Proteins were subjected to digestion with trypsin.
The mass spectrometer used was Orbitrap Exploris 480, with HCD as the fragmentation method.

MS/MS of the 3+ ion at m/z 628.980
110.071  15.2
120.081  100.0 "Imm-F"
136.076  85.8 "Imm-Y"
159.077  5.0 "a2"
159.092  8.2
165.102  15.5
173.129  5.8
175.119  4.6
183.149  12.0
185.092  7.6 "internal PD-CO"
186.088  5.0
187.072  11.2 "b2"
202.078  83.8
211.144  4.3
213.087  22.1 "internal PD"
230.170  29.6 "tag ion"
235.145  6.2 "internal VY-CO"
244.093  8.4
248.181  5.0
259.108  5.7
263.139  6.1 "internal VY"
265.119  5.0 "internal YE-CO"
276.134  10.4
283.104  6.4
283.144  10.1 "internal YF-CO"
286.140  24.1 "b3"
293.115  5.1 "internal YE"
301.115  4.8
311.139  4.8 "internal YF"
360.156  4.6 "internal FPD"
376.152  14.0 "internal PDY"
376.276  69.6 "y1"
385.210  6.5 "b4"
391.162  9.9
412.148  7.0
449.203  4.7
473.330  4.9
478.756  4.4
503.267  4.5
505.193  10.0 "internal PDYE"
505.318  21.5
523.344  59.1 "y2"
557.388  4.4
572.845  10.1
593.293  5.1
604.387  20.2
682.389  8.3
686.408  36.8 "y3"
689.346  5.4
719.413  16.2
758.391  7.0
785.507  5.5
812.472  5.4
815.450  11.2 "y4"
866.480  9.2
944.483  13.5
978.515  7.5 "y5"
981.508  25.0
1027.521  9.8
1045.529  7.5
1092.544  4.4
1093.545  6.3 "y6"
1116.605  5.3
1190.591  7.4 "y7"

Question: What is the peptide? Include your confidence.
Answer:
- ADVVYFPDYEYFK[+229.1629]: 0.99

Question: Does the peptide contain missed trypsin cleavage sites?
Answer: None were missed.

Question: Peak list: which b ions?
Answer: b2, b3 and b4.